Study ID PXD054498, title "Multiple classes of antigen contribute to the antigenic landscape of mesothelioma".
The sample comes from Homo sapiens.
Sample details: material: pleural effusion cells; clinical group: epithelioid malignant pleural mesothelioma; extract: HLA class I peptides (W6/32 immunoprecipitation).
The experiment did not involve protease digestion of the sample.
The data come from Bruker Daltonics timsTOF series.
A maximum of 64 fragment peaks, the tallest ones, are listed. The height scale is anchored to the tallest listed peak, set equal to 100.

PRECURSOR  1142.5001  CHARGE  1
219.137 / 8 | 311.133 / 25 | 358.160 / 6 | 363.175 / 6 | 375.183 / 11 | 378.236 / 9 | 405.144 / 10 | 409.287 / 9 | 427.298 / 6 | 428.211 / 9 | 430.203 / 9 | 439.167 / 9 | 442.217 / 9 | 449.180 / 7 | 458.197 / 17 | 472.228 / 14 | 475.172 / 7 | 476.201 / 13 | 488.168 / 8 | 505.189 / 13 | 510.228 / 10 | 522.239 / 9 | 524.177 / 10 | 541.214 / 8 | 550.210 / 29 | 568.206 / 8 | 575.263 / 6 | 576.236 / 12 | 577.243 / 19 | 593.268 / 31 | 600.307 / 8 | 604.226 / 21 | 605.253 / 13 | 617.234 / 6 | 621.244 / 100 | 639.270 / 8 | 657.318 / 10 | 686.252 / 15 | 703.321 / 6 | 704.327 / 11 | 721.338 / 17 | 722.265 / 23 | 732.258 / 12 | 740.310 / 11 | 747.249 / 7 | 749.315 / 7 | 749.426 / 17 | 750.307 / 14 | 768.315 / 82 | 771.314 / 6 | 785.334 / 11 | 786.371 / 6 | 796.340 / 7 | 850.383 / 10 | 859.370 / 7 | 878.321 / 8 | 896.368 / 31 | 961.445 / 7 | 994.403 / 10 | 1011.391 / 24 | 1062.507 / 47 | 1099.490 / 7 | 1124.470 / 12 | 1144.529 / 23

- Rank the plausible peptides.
  YEEQAFQDL [0.98]

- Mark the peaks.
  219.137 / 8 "none" | 311.133 / 25 "none" | 358.160 / 6 "none" | 363.175 / 6 "none" | 375.183 / 11 "y3" | 378.236 / 9 "none" | 405.144 / 10 "none" | 409.287 / 9 "none" | 427.298 / 6 "none" | 428.211 / 9 "none" | 430.203 / 9 "none" | 439.167 / 9 "none" | 442.217 / 9 "none" | 449.180 / 7 "none" | 458.197 / 17 "none" | 472.228 / 14 "none" | 475.172 / 7 "none" | 476.201 / 13 "int. EQAF" | 488.168 / 8 "none" | 505.189 / 13 "none" | 510.228 / 10 "none" | 522.239 / 9 "none" | 524.177 / 10 "none" | 541.214 / 8 "none" | 550.210 / 29 "b4" | 568.206 / 8 "none" | 575.263 / 6 "none" | 576.236 / 12 "none" | 577.243 / 19 "none" | 593.268 / 31 "none" | 600.307 / 8 "none" | 604.226 / 21 "b5-NH3" | 605.253 / 13 "none" | 617.234 / 6 "none" | 621.244 / 100 "b5" | 639.270 / 8 "none" | 657.318 / 10 "none" | 686.252 / 15 "none" | 703.321 / 6 "none" | 704.327 / 11 "y6-NH3" | 721.338 / 17 "y6" | 722.265 / 23 "none" | 732.258 / 12 "none" | 740.310 / 11 "a6" | 747.249 / 7 "none" | 749.315 / 7 "none" | 749.426 / 17 "none" | 750.307 / 14 "b6-H2O" | 768.315 / 82 "b6" | 771.314 / 6 "none" | 785.334 / 11 "none" | 786.371 / 6 "none" | 796.340 / 7 "none" | 850.383 / 10 "y7" | 859.370 / 7 "none" | 878.321 / 8 "none" | 896.368 / 31 "b7" | 961.445 / 7 "none" | 994.403 / 10 "none" | 1011.391 / 24 "b8" | 1062.507 / 47 "none" | 1099.490 / 7 "none" | 1124.470 / 12 "prec-H2O" | 1144.529 / 23 "none"

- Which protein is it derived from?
  Endothelial PAS domain-containing protein 1 (EPAS1, Q99814), residues 714 to 722.

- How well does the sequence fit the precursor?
  The deviation from the calculated m/z of 1142.5000 is 0.0 ppm.

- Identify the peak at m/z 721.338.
  That's y6 at m/z 721.338, in other words the last 6 residues (QAFQDL), charge 1+.